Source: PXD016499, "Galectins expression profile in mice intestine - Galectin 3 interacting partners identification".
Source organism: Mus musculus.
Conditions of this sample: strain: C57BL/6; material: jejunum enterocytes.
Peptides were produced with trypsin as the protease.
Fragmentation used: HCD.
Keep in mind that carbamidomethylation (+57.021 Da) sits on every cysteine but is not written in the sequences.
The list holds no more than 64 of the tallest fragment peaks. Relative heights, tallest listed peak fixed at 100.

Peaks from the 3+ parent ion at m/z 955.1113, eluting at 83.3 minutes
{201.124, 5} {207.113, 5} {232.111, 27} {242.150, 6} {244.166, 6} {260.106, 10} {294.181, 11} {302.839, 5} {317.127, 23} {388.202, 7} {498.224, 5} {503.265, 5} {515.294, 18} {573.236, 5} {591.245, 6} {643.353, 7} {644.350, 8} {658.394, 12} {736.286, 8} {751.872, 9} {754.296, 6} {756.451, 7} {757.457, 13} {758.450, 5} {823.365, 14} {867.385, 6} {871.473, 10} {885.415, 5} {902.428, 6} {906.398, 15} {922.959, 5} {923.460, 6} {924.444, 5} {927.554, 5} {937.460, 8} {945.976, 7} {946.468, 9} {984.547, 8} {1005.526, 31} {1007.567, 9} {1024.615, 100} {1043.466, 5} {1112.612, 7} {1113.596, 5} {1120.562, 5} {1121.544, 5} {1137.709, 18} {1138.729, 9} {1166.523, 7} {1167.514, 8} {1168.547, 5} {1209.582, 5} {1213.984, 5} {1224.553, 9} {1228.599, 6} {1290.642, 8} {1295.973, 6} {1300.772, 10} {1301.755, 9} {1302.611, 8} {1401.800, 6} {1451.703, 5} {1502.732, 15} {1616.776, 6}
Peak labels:
  1005.53 y8
  232.11 a2
  317.13 b3
  1502.73 y13
  294.18 y2
  260.11 b2
  1224.55 y22 2+
  751.87 y13 2+
  1290.64 y11
  1302.61 y24 2+
  1616.78 y14
  1120.56 y9
  503.27 y8 2+
Putative peptide: CVGVGESDGSIWNPDGIDPKELEDFK - 90%
Modifications: only the fixed ones
Formula: C124H187N31O45S
Error: +3.6 ppm
Backbone bonds with an ion: 9 of 25
Protein match: Glutamate dehydrogenase 1, mitochondrial (Glud1, P26443)
Protein positions: 327-352
Species: Mus musculus
Measured neutral mass: 2862.312 Da